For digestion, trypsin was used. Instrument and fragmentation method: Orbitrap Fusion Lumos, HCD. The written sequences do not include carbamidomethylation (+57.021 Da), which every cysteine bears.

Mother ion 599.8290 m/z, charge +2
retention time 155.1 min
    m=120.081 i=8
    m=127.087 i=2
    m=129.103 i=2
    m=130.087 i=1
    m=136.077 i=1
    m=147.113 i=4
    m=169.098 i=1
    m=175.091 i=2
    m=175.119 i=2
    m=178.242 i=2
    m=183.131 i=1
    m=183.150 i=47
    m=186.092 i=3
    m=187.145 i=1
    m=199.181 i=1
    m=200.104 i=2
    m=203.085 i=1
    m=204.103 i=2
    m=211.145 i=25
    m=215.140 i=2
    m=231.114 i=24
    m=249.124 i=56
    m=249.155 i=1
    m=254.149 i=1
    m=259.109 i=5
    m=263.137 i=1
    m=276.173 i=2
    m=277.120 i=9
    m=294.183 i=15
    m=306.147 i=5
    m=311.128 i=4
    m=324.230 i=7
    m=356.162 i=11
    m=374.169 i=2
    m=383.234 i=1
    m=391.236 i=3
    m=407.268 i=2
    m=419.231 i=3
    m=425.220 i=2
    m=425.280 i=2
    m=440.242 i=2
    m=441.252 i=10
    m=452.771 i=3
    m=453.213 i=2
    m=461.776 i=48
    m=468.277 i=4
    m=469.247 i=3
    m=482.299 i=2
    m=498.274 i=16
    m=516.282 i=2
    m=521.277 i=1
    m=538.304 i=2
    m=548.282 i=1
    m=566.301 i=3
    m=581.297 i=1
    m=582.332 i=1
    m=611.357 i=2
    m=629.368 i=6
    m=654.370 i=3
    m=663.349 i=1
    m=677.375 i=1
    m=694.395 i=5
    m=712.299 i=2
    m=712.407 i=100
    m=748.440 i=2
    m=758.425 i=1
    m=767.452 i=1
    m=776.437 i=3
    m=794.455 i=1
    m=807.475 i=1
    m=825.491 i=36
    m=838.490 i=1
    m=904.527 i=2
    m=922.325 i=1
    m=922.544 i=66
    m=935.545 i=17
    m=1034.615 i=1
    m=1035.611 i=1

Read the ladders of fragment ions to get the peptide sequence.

The neutral mass calculated from the precursor m/z 599.8290 and charge 2+ is 1197.643 Da.

For the y series, read from the C-terminus and start from water plus a proton (19.018):
y1 147.113: +128.095 = K
y2 294.183: +147.070 = F
y3 441.252: +147.069 = F
y4 498.274: +57.022 = G
y6 712.407: +214.133 = a gap consistent with L/I + T
y7 825.491: +113.084 = L/I
y8 922.544: +97.053 = P
MH+ minus the last y ion: 276.11 = a gap consistent with E + F

b ions: N-terminus first, starting mass one proton (1.007):
b2 277.120: +276.113 = a gap consistent with E + F
b3 374.169: +97.049 = P

Reading, N- to C-terminus: {276.113}PL{214.133}GFFK (unresolved stretches are given as masses). Read L as L or I.

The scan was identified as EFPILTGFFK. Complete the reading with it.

276.113 = EF (calculated 276.111)
214.133 = LT (calculated 214.132)
Peptide mass: 1197.643 Da (calculated).

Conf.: almost certain
Peak labels:
712.41,y6+
922.54,y8+
249.12,a2+
461.78,y8++
183.15,internal PI-CO
825.49,y7+
211.15,internal PI
498.27,y4+
294.18,y2+
356.16,b3-H2O+
441.25,y3+
277.12,b2+
120.08,immonium F
324.23,internal PIL
629.37,internal PILTGF
306.15,internal TGF
694.40,y6-H2O+
259.11,b2-H2O+
147.11,y1+
469.25,b4-H2O+
419.23,internal LTGF
452.77,y8-H2O++
482.30,internal PILTG
215.14,internal LT
425.28,internal PILT
129.10,y1-H2O+
276.17,y2-H2O+
904.53,y8-H2O+
453.21,internal TGFF
374.17,b3+
807.48,y7-H2O+
130.09,y1-NH3+
582.33,b5-H2O+
187.15,internal LT-CO